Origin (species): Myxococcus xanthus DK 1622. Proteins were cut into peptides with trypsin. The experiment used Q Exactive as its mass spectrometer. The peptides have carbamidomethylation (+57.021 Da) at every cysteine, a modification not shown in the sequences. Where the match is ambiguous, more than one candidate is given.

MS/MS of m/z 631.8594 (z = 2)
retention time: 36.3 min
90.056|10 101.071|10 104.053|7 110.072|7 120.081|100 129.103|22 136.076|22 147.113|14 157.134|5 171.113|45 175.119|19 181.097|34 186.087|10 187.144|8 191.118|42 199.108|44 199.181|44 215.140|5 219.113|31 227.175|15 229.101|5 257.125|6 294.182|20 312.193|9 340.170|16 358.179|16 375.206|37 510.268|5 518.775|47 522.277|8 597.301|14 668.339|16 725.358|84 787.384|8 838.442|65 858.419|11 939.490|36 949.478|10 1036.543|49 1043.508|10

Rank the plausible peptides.
LLPTLGASATYR
P(correct): 0.99

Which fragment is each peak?
y_1+ +R 175.119, y_4+ +ATY 510.268, y_5+ +S 597.301, y_6+ +A 668.339, y_7+ +G 725.358, y_8+ +L 838.442, y_9+ +T 939.490, y_10+ +P 1036.543, y_10++ 518.775, b_2+ +LL 227.175, a_2+ 199.181, int(LG) 171.113, int(PT-H2O) 181.097, int(TL-CO) 187.144, int(PT) 199.108, int(TL) 215.140, int(LPT-H2O) 294.182, int(LPT) 312.193, imm. Y 136.076

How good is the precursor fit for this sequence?
The theoretical m/z is 631.8588, which gives an error of +1.0 ppm.